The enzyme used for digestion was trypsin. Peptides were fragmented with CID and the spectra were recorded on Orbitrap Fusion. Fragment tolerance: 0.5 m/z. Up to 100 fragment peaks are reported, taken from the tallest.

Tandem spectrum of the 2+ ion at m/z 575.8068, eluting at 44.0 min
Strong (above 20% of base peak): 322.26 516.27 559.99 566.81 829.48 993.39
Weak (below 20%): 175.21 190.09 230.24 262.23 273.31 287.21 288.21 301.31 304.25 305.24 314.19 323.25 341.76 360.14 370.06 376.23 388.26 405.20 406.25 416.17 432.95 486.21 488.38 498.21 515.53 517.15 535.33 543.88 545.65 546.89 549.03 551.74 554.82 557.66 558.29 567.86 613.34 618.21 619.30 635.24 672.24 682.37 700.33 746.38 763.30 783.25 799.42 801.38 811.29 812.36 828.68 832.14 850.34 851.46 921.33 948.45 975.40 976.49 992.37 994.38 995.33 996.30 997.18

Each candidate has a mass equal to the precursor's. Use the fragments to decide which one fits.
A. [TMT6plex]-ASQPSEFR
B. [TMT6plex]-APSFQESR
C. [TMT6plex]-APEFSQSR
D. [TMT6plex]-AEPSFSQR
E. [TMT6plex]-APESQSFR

[TMT6plex]-ASQPSEFR, labeled A.

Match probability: 99%
Matched peaks:
175.21 → y1+
273.31 → a1+
301.31 → b1+
305.24 → y2-NH3+
322.26 → y2+
388.26 → b2+
488.38 → a3+
498.21 → b3-H2O+
516.27 → b3+
517.15 → b3+ 13C
566.81 → parent-H2O++
618.21 → y5-NH3+
619.30 → y5-NH3+ 13C
635.24 → y5+
700.33 → b5+
763.30 → y6+
801.38 → a6+
811.29 → b6-H2O+
829.48 → b6+
850.34 → y7+
851.46 → y7+ 13C
948.45 → a7+
976.49 → b7+